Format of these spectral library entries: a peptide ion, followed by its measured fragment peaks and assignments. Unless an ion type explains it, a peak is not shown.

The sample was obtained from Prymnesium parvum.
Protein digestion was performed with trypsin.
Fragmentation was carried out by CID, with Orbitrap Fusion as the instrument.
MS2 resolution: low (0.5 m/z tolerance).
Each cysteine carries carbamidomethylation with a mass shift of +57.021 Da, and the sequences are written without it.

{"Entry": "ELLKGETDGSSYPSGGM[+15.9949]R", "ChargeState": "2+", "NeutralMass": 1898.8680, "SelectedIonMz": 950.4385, "masses": [1416.42, 1230.54, 1014.62, 941.35, 886.40, 868.33, 783.22, 772.92, 620.28, 541.36], "heights": [0.22, 0.23, 0.41, 1.00, 0.95, 0.38, 0.26, 0.18, 0.53, 0.25], "annotation": ["y14", "y12", "y10", "prec-H2O^2", "b8", "b8-H2O", "y7", "y15^2", "y6", "b5"]}
Confidence: 99%

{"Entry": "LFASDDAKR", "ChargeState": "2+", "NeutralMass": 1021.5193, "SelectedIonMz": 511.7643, "masses": [909.51, 848.46, 762.40, 720.25, 691.40, 604.33, 502.77, 489.28, 455.23, 419.24, 381.67, 374.29, 357.16, 346.18, 332.22, 261.19, 233.23, 175.18], "heights": [0.04, 0.04, 1.00, 0.04, 0.33, 0.09, 0.55, 0.13, 0.30, 0.07, 0.36, 0.05, 0.04, 0.07, 0.09, 0.31, 0.46, 0.07], "annotation": ["y8", "b8", "y7", "b7", "y6", "y5", "prec-H2O^2", "y4", "y8^2", "b4", "y7^2", "y3", "y3-NH3", "y6^2", "b3", "b2", "a2", "y1"]}
Confidence: 99%

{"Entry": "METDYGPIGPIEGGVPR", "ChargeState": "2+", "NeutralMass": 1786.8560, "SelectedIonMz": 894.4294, "masses": [1517.64, 1516.67, 1426.72, 1311.76, 1304.61, 1303.68, 1175.54, 1174.59, 1149.67, 1148.69, 1092.72, 1091.73, 994.54, 965.47, 964.42, 946.43, 908.40, 907.47, 885.47, 882.56, 881.53, 879.42, 825.50, 824.54, 776.25, 764.43, 698.23, 697.29, 680.20, 679.20, 640.25, 622.21, 615.28, 614.41, 612.21, 546.28, 486.28, 485.32, 477.09, 428.32, 362.17, 272.20], "heights": [0.18, 0.30, 0.04, 0.14, 0.05, 0.11, 0.04, 0.08, 0.30, 0.66, 0.23, 0.58, 0.05, 0.03, 0.13, 0.06, 0.11, 0.30, 0.17, 0.37, 1.00, 0.04, 0.13, 0.34, 0.04, 0.08, 0.04, 0.24, 0.04, 0.13, 0.19, 0.08, 0.06, 0.13, 0.06, 0.06, 0.05, 0.20, 0.06, 0.06, 0.03, 0.14], "annotation": ["b15 isotope", "b15", "y14", "y13", "b12 isotope", "b12", "b11 isotope", "b11", "y12 isotope", "y12", "y11 isotope", "y11", "y10", "b9 isotope", "b9", "b9-H2O", "b8 isotope", "b8", "prec-H2O^2", "y9 isotope", "y9", "a8", "y8 isotope", "y8", "b7-H2O", "y15^2", "b6 isotope", "b6", "b6-H2O isotope", "b6-H2O", "b5", "b5-H2O", "y6 isotope", "y6", "a5", "y11^2", "y5 isotope", "y5", "b4", "y4", "b3", "y2"]}
Confidence: 99%

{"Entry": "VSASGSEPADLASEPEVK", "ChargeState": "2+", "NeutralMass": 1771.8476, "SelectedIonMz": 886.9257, "masses": [1428.69, 1371.66, 1302.54, 1301.54, 1284.52, 1283.56, 1156.55, 1155.59, 1085.36, 1014.42, 987.64, 877.98, 760.39, 759.33, 758.33, 689.40, 688.39, 687.39, 618.35, 600.22, 473.27, 472.27, 327.13], "heights": [0.13, 0.05, 0.06, 0.19, 0.11, 0.08, 0.35, 1.00, 0.06, 0.08, 0.06, 0.19, 0.06, 0.20, 0.10, 0.05, 0.13, 0.05, 0.24, 0.22, 0.06, 0.45, 0.04], "annotation": ["y14", "y13", "b14 isotope", "b14", "y12", "b14-H2O", "y11 isotope", "y11", "b12", "b11", "y9", "prec-H2O^2", "y7 isotope", "y7", "y15^2 or a9", "y6 isotope", "y6", "a8", "b7", "b7-H2O", "y4 isotope", "y4", "b4-H2O"]}
Confidence: 99%